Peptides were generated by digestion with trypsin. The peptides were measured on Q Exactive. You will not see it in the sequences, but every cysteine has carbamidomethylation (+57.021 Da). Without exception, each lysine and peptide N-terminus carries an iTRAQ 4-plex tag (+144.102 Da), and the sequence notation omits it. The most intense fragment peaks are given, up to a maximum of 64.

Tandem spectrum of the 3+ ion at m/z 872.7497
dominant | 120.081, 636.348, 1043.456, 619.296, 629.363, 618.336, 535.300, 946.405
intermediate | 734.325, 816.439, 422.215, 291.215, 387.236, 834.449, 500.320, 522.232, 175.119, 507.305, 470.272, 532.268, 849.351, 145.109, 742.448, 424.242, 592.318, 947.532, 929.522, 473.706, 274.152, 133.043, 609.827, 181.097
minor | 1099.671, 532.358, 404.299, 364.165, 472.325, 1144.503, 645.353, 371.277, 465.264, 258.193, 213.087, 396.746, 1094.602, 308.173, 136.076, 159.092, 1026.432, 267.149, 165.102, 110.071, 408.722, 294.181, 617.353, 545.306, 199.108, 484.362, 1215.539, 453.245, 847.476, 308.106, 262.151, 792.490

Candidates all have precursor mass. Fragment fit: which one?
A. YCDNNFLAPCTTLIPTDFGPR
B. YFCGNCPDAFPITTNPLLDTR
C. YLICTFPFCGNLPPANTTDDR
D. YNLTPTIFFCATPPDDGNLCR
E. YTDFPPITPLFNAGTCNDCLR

D, sequence YNLTPTIFFCATPPDDGNLCR.

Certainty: 99%
Fragment annotation: 120.08 is immonium F; 133.04 is immonium C(cam); 136.08 is immonium Y; 145.11 is whole tag; 175.12 is y1; 181.10 is TP-H2O internal; 199.11 is TP internal; 213.09 is PD internal; 308.11 is FC internal; 308.17 is b1; 422.22 is b2; 473.71 is y8 2+; 507.31 is a3; 522.23 is y9 2+; 535.30 is b3; 618.34 is b4-H2O; 619.30 is y5; 636.35 is b4; 734.33 is y6; 816.44 is b6-H2O; 834.45 is b6; 849.35 is y7; 929.52 is b7-H2O; 946.41 is y8; 947.53 is b7; 1026.43 is y9-NH3; 1043.46 is y9; 1094.60 is b8; 1144.50 is y10; 1215.54 is y11